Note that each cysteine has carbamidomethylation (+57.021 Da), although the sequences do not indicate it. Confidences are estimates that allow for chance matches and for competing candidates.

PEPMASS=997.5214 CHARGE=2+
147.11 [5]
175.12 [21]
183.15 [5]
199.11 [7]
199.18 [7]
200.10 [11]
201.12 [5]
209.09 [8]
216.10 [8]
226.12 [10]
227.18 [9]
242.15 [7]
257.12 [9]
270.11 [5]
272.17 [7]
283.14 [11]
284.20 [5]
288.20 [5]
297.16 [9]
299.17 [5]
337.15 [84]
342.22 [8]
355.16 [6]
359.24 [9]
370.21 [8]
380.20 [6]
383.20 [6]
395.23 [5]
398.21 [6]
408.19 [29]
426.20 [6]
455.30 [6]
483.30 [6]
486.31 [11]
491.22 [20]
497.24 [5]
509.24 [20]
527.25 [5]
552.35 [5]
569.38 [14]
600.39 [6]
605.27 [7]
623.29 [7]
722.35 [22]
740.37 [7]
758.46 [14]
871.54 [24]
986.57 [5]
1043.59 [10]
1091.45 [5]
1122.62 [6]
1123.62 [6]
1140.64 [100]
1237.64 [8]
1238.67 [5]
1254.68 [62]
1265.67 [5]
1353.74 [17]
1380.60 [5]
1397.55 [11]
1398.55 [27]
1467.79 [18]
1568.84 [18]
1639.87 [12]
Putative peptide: EPQATNVNPGDISAQLALR
Confidence in the match: 99%
Formula: C84H140N26O30; Mass error: +2.7 ppm; Explained intensity: 75%; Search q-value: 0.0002; Source protein: Probable N-acetylgalactosaminyltransferase 7 (gly-7, O61397); Taxon: Caenorhabditis elegans; Measured neutral mass: 1993.028 Da; Stretches of unproven order: E1-Q3, S13-A14, Q15-L16
Identified fragments: 175.12 is y1 | 199.11 is a2 | 200.10 is QA internal | 201.12 is IS internal | 209.09 is b2-H2O | 216.10 is TN internal | 226.12 is PQ internal | 242.15 is QL internal | 270.11 is PGD internal | 288.20 is y2 | 297.16 is PQA internal | 337.15 is b3-H2O | 342.22 is y3-NH3 | 355.16 is b3 | 359.24 is y3 | 383.20 is PGDI internal | 398.21 is a4 | 408.19 is b4-H2O | 426.20 is b4 | 455.30 is y4-NH3 | 509.24 is b5-H2O | 527.25 is b5 | 600.39 is y5 | 623.29 is b6-H2O | 722.35 is b7-H2O | 740.37 is b7 | 758.46 is y7 | 871.54 is y8 | 986.57 is y9 | 1043.59 is y10 | 1122.62 is y11-H2O | 1123.62 is y11-NH3 | 1140.64 is y11 | 1237.64 is y12-NH3 | 1254.68 is y12 | 1353.74 is y13 | 1467.79 is y14 | 1568.84 is y15 | 1639.87 is y16

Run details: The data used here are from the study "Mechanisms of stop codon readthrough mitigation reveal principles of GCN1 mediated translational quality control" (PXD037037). Organisms in this study: Caenorhabditis elegans and Homo sapiens. Peptides were produced with trypsin as the protease. Instrument = Q Exactive HF; fragmentation = HCD.